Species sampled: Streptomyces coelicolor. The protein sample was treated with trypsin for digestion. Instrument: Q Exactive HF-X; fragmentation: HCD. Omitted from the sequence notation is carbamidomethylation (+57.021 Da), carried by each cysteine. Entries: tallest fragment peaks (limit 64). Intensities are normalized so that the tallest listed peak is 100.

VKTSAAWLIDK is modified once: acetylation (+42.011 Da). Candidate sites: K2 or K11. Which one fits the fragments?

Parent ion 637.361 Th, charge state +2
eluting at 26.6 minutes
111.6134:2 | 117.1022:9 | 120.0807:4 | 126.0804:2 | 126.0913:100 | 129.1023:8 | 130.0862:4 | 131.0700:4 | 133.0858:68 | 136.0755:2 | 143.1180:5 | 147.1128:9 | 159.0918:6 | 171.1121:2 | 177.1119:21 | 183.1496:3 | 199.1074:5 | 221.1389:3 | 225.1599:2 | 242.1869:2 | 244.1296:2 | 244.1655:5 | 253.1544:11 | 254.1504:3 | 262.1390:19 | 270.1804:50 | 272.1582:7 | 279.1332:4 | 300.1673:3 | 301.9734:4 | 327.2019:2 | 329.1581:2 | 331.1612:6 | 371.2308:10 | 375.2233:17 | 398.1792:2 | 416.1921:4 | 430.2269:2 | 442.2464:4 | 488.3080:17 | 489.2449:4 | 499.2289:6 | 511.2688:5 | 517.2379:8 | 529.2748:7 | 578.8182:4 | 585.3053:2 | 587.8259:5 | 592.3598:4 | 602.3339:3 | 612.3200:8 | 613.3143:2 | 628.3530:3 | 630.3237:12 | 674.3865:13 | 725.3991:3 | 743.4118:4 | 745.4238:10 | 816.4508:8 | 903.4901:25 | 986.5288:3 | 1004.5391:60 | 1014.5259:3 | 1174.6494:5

The position is K2, as in VK(+42.01)TSAAWLIDK. Compatible with b2 at 270.1804, y8 at 903.4901 and y9 at 1004.5391: K2. Not compatible: K11.

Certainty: 99%
Ion assignments: imm K(ac)-NH3 126.0913 | y1-H2O 129.1023 | y1-NH3 130.0862 | imm K(ac) 143.1180 | y1 147.1128 | imm W 159.0918 | a2 242.1869 | y2-H2O 244.1296 | K(+42.01)T-CO internal 244.1655 | b2-NH3 253.1544 | K(+42.01)T-H2O internal 254.1504 | y2 262.1390 | b2 270.1804 | K(+42.01)T internal 272.1582 | AAW internal 329.1581 | TSAA internal 331.1612 | b3 371.2308 | y3 375.2233 | SAAW internal 416.1921 | K(+42.01)TSA internal 430.2269 | AAWL internal 442.2464 | y4 488.3080 | y10-H2O 2+ 578.8182 | y10 2+ 587.8259 | precursor-H2O 2+ 628.3530 | y5 674.3865 | y6 745.4238 | y8 903.4901 | y9-H2O 986.5288 | y9 1004.5391 | y10 1174.6494